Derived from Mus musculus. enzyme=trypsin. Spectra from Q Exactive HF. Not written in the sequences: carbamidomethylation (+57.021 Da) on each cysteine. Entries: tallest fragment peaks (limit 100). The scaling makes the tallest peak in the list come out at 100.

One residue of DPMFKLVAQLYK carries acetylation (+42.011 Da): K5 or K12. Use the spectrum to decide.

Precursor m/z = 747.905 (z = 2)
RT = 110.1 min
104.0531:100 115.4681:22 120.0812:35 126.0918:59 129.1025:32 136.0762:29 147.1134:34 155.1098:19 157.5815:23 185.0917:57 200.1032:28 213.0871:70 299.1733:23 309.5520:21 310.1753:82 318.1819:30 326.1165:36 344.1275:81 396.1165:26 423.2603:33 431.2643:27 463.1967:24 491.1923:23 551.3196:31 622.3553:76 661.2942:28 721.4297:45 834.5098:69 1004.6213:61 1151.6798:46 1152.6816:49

Evidence: y2 at 310.1753, y5 at 622.3553 and y7 at 834.5098. Fits K5. Does not fit K12. The site is K5: DPMFK(+42.01)LVAQLYK.

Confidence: 99%
Matched peaks: 104.0531 immonium M; 120.0812 immonium F; 126.0918 immonium K(ac)-NH3; 129.1025 y1-H2O; 136.0762 immonium Y; 147.1134 y1; 185.0917 a2; 200.1032 int. AQ; 213.0871 b2; 299.1733 int. VAQ; 310.1753 y2; 318.1819 int. FK(+42.01); 326.1165 b3-H2O; 344.1275 b3; 423.2603 y3; 431.2643 int. FK(+42.01)L; 491.1923 b4; 551.3196 y4; 622.3553 y5; 661.2942 b5; 721.4297 y6; 834.5098 y7; 1004.6213 y8; 1151.6798 y9; 1152.6816 y9 isotope